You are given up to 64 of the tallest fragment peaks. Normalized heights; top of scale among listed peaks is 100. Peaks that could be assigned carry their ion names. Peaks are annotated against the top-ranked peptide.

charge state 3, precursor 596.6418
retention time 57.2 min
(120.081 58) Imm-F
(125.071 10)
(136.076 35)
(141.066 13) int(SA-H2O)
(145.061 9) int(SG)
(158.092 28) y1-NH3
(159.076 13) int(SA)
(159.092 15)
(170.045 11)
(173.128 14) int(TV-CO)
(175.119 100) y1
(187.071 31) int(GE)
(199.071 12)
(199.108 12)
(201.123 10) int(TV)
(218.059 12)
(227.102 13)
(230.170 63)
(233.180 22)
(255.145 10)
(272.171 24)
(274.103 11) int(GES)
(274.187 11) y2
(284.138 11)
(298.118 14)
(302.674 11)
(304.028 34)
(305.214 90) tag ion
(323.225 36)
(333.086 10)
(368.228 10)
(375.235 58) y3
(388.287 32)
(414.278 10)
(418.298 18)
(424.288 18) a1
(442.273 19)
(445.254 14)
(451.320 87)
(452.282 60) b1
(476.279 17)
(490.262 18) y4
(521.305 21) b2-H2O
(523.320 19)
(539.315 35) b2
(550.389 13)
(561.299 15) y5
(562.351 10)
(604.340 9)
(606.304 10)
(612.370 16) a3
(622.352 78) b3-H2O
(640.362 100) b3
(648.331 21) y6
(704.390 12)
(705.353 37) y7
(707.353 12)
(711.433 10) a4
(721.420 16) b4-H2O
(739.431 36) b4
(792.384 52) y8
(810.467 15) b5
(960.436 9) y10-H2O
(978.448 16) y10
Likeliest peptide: (+304.21)-FSTVAGESGSADTVR (confident)
Modifications: a TMTpro tag on the N-terminus
Chemical formula: C69[13C]7H123N19[15N]2O28
Precursor mass error: +0.8 ppm
Intensity explained: 61%
Backbone bonds with an ion: 13 of 14
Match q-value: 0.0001
Observed mass: 1786.904 Da

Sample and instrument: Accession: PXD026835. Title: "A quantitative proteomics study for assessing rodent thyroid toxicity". Derived from Rattus norvegicus. Sample conditions: strain: Wistar (RjHan:WI), male; material: liver; fraction: 2. Peptides were produced with trypsin as the protease. Instrument used: Q Exactive HF. Fragmentation used: HCD.